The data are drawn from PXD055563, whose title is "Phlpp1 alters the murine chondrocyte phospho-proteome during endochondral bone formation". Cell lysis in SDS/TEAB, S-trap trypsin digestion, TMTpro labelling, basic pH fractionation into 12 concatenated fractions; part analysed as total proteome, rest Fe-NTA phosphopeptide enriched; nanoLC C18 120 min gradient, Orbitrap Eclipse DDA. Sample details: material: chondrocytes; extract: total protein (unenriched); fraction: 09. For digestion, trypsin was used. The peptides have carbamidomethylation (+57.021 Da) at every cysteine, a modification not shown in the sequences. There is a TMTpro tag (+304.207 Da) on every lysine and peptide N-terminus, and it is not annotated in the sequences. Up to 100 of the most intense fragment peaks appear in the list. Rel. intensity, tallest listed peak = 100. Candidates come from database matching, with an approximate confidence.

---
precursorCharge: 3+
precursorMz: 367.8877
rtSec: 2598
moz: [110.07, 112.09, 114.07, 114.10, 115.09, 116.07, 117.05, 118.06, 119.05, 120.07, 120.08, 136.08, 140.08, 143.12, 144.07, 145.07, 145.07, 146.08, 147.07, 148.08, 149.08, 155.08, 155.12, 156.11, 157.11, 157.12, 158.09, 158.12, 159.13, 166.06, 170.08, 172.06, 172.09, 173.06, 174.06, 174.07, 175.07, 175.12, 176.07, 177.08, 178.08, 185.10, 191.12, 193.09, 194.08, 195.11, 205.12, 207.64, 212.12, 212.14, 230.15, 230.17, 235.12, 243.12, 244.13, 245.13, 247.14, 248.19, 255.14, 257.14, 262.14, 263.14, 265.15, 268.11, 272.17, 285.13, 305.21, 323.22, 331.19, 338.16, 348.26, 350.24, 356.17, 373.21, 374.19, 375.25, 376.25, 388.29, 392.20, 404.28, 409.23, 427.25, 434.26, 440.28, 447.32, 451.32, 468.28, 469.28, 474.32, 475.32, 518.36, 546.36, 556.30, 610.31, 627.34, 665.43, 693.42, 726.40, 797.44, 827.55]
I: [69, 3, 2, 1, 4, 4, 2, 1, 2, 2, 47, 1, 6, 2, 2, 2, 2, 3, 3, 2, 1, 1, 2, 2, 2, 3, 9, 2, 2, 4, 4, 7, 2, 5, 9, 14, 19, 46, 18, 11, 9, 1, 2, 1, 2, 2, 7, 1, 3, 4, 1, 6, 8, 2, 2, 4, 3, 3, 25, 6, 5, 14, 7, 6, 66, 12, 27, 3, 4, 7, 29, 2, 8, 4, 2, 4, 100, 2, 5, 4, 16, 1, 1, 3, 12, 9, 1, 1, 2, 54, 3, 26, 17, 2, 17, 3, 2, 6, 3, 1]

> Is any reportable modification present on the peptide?
No modification to report.

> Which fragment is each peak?
175.12  y_1 +R
272.17  y_2 +P
409.23  y_3 +H
205.12  y_3++
556.30  y_4 +F
627.34  y_5 +A
726.40  y_6 +V
376.25  b_1 +A
475.32  b_2 +V
546.36  b_3 +A
693.42  b_4 +F
157.11  y_1-H2O
158.09  y_1-NH3
255.14  y_2-NH3
392.20  y_3-NH3
610.31  y_5-NH3
348.26  a_1
447.32  a_2
518.36  a_3
665.43  a_4
235.12  int HP
257.14  int FH-CO
285.13  int FH
356.17  int AFH
110.07  imm(H)
112.09  imm(R-NH3)
120.08  imm(F)
305.21  cleaved tag

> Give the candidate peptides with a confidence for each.
  AVAFHPR, 0.99

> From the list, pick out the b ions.
b1, b2, b3 and b4.

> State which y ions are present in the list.
y1, y2, y3, y4, y5 and y6.